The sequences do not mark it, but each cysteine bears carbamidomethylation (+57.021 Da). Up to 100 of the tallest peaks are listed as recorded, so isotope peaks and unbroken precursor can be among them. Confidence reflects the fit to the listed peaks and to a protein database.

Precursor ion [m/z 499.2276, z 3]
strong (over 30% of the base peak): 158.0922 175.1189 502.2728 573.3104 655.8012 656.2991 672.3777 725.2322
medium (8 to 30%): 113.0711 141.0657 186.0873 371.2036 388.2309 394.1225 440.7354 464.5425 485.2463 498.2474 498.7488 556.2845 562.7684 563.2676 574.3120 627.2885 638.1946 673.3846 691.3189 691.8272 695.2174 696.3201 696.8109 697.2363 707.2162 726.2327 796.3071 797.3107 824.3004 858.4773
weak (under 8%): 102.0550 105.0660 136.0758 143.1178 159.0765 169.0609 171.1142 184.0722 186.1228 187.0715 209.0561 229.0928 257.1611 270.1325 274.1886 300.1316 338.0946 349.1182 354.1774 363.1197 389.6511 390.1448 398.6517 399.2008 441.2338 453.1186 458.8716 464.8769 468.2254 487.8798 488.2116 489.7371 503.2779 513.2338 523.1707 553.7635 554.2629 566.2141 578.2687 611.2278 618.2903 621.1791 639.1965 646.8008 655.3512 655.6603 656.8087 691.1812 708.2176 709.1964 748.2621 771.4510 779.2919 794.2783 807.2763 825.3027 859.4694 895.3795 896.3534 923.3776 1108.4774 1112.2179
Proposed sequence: NAGEEDSVVANNVR with a sodium ion in place of a proton (+21.982 Da) (unlocalised)
P(correct): 0.90
Protein match: Chaperonin GroEL (groL, A0ABD4KMS5)
Position in protein: 457-470
Protein's organism: Vibrio anguillarum
Peaks accounted for:
175.1189 → y1
274.1886 → y2
388.2309 → y3
502.2728 → y4
573.3104 → y5
672.3777 → y6
771.4510 → y7
858.4773 → y8
562.7684 → y10(2+)
627.2885 → y11(2+)
655.8012 → y12(2+)
691.3189 → y13(2+)
186.0873 → b2
523.1707 → b5
638.1946 → b6
725.2322 → b7
824.3004 → b8
923.3776 → b9
257.1611 → y2-NH3
371.2036 → y3-NH3
485.2463 → y4-NH3
556.2845 → y5-NH3
655.3512 → y6-NH3
553.7635 → y10-H2O(2+)
618.2903 → y11-H2O(2+)
646.8008 → y12-H2O(2+)
169.0609 → b2-NH3
621.1791 → b6-NH3
707.2162 → b7-H2O
807.2763 → b8-NH3
158.0922 → a2
697.2363 → a7
796.3071 → a8
895.3795 → a9
143.1178 → internal VA-CO
159.0765 → internal GE-CO
171.1142 → internal VA
187.0715 → internal GE
229.0928 → internal NN
300.1316 → internal ANN
338.0946 → internal GEE(na)
399.2008 → internal VANN
102.0550 → imm E
503.2779 → y4 13C
554.2629 → y10-H2O(2+) 13C
563.2676 → y10(2+) 13C
574.3120 → y5 13C
639.1965 → b6 13C
656.2991 → y12(2+) 13C
673.3846 → y6 13C
708.2176 → b7-H2O 13C
726.2327 → b7 13C
797.3107 → a8 13C
825.3027 → b8 13C

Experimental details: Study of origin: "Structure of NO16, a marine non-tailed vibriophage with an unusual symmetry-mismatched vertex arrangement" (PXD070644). The study's record names Vibrio anguillarum and Elsinorevirus NO16. Sample conditions: material: SDS-PAGE gel band (60 kDa) of purified phage preparation; extract: in-gel trypsin digestion. Digestion protease: trypsin. The instrument in this experiment was Orbitrap Exploris 240; ions were fragmented by HCD.